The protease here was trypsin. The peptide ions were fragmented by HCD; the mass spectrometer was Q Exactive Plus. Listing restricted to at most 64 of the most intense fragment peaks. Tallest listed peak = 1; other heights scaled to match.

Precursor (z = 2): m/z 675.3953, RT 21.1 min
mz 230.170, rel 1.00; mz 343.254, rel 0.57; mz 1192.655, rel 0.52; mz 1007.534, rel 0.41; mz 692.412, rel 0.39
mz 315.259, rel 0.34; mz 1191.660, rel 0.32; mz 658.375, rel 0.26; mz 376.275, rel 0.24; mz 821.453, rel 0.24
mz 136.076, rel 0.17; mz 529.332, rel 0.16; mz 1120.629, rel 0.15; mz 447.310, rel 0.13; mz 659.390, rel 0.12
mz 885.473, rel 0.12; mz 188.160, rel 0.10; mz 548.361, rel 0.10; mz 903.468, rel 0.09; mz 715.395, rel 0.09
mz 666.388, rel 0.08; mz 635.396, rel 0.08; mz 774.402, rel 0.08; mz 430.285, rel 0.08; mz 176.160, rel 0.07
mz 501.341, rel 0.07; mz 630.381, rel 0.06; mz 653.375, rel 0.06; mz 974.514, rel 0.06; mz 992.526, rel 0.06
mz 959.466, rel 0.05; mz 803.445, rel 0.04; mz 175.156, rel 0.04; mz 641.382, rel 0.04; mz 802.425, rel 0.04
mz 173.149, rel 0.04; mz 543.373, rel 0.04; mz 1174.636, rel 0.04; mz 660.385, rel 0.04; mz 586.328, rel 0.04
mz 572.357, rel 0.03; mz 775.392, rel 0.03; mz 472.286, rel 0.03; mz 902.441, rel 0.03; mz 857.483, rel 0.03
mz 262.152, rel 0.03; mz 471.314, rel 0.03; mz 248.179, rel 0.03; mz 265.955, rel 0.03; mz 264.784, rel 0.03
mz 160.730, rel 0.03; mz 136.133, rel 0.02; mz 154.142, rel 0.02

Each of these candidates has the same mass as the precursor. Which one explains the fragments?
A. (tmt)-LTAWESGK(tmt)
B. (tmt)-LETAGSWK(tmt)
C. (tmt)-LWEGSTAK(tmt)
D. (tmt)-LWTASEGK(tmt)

Answer: C
The number of matched b and y ions is 4 for A, 4 for B, 14 for C and 7 for D.

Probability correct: 0.99
Identified fragments: intact tag (230.170) | b1 (343.254) | y7 (1007.534) | y5 (692.412) | a1 (315.259) | b3 (658.375) | y1 (376.275) | y6 (821.453) | b2 (529.332) | y2 (447.310) | b6-H2O (885.473) | y3 (548.361) | b6 (903.468) | b4 (715.395) | precursor-H2O++ (666.388) | y4 (635.396) | y2-NH3 (430.285) | a2 (501.341) | a3 (630.381) | b7 (974.514) | y6-H2O (803.445) | b5 (802.425)